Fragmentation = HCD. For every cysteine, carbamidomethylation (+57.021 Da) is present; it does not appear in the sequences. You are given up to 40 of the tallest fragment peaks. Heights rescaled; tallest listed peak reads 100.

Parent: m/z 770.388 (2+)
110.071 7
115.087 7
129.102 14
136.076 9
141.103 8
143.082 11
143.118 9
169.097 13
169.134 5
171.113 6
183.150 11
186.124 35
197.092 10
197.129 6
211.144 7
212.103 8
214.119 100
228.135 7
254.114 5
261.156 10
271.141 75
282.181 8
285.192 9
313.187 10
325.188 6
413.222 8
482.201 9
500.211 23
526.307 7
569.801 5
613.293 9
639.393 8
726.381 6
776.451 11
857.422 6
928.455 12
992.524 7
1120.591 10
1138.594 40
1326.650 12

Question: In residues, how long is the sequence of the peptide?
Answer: 15 residues in total.

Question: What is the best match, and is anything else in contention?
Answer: NVGMPIAMLLHTDGA
Confidence: almost certain, 99%

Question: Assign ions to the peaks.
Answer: 110.071 immonium H, 183.150 int PI-28, 186.124 a2, 197.092 b2-17, 211.144 int PI, 214.119 b2, 254.114 b3-17, 271.141 b3, 282.181 int PIA, 413.222 int MPIA, 500.211 y5, 526.307 int PIAML, 569.801 y11^2, 613.293 y6, 639.393 int PIAMLL, 726.381 y7, 857.422 y8, 928.455 y9, 1120.591 y11-18, 1138.594 y11, 1326.650 y13

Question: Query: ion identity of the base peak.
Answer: The signal at m/z 214.119 is annotated b2: the first 2 residues (NV), charge 1+.